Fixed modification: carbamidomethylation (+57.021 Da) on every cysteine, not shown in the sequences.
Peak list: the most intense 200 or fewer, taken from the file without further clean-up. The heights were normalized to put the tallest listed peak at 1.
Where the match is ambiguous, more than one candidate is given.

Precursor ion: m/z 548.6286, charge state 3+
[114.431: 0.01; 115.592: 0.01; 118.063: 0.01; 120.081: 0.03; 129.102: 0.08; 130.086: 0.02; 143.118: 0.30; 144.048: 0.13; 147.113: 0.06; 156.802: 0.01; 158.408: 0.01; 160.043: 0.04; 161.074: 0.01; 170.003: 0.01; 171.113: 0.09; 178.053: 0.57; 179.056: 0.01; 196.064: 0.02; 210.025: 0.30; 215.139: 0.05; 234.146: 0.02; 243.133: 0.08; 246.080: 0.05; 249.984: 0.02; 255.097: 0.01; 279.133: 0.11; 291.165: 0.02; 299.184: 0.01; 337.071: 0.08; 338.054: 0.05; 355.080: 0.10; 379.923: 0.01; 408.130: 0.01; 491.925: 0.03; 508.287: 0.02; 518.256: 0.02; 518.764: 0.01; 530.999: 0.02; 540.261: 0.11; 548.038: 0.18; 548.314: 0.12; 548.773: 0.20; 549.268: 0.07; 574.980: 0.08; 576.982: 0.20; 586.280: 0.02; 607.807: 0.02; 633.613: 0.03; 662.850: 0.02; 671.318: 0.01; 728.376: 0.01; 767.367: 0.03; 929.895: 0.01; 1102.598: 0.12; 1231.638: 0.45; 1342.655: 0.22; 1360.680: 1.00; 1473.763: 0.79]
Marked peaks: y12 = 1360.680, y13 = 1473.763, y11 = 1231.638, a2 = 143.118, y10 = 1102.598, b2 = 171.113, y1-H2O = 129.102, internal IE = 243.133, y1 = 147.113, internal IE-CO = 215.139, y13+++ = 491.925, y3 = 291.165, y9++ = 508.287, y11-NH3++ = 607.807, y2 = 234.146, y1-NH3 = 130.086, b7 = 728.376
Matches:
  GLIEESVNRVQQGSK: confident, 99%
Chemical formula: C68H118N22O25; Calculated monoisotopic mass: 1642.8638 Da; Error: +0.1 ppm; Matched intensity: 51%; Protein match: Methyl-accepting chemotaxis protein IV (tap, P07018); Position in protein: 415-429; Neutral mass: 1642.864 Da

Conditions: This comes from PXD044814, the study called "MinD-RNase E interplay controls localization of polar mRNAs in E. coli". Sampled organism(s): Escherichia coli. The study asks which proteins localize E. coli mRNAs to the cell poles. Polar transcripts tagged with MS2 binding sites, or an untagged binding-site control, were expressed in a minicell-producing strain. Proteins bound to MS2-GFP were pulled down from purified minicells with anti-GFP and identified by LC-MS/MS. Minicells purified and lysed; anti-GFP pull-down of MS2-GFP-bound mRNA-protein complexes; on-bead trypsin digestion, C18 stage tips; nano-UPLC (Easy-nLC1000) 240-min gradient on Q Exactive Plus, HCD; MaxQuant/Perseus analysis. Experimental condition: strain: chi1488 (minicell-producing); material: minicells (cell poles); extract: anti-GFP pull-down of MS2-GFP-bound RNA, on-bead tryptic digest. Cleavage enzyme: trypsin. Mass spectrometer used: Q Exactive Plus. Processing: isotope clusters collapsed and converted to charge 1; other peaks left as measured.